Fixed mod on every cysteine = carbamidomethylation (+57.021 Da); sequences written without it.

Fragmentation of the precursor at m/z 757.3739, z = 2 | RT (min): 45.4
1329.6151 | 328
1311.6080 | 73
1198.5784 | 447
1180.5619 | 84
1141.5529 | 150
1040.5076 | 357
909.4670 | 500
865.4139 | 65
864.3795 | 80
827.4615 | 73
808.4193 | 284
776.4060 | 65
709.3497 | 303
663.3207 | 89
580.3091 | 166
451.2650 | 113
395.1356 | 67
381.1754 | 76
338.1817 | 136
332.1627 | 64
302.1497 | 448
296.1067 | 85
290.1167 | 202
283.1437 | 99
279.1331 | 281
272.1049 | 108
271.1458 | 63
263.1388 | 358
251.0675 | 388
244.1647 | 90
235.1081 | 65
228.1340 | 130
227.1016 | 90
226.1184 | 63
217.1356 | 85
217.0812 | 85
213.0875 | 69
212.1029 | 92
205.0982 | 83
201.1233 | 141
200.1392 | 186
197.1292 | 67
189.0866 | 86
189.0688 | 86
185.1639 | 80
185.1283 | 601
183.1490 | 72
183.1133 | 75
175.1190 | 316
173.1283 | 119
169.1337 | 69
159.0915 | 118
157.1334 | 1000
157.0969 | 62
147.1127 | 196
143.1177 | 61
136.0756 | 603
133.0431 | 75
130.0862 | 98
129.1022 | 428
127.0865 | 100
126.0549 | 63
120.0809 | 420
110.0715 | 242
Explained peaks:
175.1190 y1 +R
338.1817 y2 +Y
451.2650 y3 +I
580.3091 y4 +E
709.3497 y5 +E
808.4193 y6 +V
909.4670 y7 +T
1040.5076 y8 +M
1141.5529 y9 +T
1198.5784 y10 +G
1329.6151 y11 +M
185.1283 b2 +AI
1180.5619 y10-H2O
1311.6080 y11-H2O
157.1334 a2
173.1283 internal TV-CO
183.1133 internal TV-H2O
189.0688 internal MG
201.1233 internal TV
272.1049 internal MGT-H2O
290.1167 internal MGT
332.1627 internal MTV
136.0756 Imm-Y
Proposed peptide: AIMGTMTVEEIYR [high]
Mods: none | Theoretical neutral mass: 1512.7316 Da | Intensity explained: 53% | Stretches of unproven order: A1-I2

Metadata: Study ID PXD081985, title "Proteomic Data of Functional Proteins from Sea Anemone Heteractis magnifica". Conditions of this sample: organism: Heteractis magnifica; material: tentacle tissue. Proteolysis: trypsin. Acquisition: HCD on Q Exactive.